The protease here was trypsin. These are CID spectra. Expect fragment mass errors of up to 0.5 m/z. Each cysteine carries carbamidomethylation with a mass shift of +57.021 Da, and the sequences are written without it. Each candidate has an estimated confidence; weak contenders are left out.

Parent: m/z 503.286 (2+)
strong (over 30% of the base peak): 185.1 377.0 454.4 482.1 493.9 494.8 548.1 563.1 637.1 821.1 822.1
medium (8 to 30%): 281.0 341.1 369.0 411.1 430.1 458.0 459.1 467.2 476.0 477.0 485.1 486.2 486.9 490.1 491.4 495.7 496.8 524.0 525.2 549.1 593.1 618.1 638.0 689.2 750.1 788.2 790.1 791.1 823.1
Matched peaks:
| m/z | ion |
|---|---|
| 377.0 | y3 +ETK |
| 524.0 | y4 +M[Oxidation] |
| 637.1 | y5 +L |
| 750.1 | y6 +L |
| 821.1 | y7 +A |
| 411.1 | y7++ |
| 185.1 | b2 +LA |
| 369.0 | b4 +AL |
| 482.1 | b5 +L |
| 493.9 | p-H2O++ |
| 638.0 | y5 isotope |
| 822.1 | y7 isotope |
Best match: LAALLM[Oxidation]ETK - secure
Formula: C44H80N10O14S; Monoisotopic mass: 1004.5576 Da; Matched intensity: 38%; Backbone bonds with an ion: 5 of 8; Observed mass: 1004.557 Da; Order taken from the database: L1-A2, E7-K9